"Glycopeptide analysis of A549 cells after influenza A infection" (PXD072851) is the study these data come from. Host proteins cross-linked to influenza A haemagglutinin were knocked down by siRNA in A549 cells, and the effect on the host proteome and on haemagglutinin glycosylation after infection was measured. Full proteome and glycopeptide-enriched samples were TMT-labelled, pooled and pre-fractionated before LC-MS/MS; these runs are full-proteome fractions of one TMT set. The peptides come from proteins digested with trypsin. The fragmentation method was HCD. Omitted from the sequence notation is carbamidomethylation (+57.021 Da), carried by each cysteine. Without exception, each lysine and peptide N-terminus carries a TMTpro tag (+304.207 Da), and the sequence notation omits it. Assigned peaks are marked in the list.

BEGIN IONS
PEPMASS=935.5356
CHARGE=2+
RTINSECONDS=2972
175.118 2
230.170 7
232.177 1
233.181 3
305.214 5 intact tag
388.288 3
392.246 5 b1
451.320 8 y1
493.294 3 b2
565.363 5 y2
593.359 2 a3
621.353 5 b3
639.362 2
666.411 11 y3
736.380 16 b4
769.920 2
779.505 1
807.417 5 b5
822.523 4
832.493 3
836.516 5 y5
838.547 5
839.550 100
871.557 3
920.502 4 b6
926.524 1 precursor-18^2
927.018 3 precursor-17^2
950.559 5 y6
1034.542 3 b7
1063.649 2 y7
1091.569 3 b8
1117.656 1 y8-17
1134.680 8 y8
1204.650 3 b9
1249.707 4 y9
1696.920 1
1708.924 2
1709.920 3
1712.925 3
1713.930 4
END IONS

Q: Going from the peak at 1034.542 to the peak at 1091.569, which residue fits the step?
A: Gap of 57.027 observed, consistent with residue mass 57.021 for glycine (G).

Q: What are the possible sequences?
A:
#1 STQDAINGITNK [99%]

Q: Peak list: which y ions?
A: y1, y2, y3, y5, y6, y7, y8 and y9.